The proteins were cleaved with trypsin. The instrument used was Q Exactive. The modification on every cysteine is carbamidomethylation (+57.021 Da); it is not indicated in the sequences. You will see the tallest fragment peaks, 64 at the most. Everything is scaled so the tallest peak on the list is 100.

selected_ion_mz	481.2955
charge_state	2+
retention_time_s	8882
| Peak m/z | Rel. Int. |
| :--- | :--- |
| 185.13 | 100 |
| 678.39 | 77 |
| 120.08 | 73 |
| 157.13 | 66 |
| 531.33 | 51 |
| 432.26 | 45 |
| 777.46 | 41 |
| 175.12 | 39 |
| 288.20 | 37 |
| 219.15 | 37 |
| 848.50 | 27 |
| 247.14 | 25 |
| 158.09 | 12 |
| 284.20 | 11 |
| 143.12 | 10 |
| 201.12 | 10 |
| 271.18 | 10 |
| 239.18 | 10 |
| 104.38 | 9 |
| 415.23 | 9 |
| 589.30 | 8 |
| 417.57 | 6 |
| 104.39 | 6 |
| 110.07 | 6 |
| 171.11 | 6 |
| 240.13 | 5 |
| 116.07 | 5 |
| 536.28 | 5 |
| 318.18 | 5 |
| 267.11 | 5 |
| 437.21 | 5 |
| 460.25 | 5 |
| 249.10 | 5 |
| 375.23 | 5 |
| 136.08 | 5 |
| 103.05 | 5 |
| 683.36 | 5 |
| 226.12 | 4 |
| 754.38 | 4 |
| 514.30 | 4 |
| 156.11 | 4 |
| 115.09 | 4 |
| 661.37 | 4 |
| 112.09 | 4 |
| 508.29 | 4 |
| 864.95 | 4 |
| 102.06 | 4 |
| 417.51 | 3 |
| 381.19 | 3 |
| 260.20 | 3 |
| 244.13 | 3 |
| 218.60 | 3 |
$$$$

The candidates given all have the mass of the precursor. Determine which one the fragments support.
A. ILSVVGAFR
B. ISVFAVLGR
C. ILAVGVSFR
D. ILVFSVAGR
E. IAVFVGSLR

Answer: E

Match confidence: 0.99
Marked peaks:
imm. R-NH3	112.09
imm. F	120.08
internal AV-CO	143.12
a2	157.13
y1-NH3	158.09
internal AV	171.11
y1	175.12
b2	185.13
internal SL	201.12
internal VF-CO	219.15
internal VGS-H2O	226.12
internal VGS	244.13
internal VF	247.14
y2-NH3	271.18
b3	284.20
y2	288.20
internal AVF	318.18
y3	375.23
y4-NH3	415.23
y4	432.26
y5-NH3	514.30
y5	531.33
y6-NH3	661.37
y6	678.39
y7	777.46
y8	848.50
Another precursor seems to contribute: EHIGVFAVEGDLR, charge 3, m/z 481.25; its peaks: b2 267.11, b4 437.21, y4 460.25, b5 536.28, y5 589.30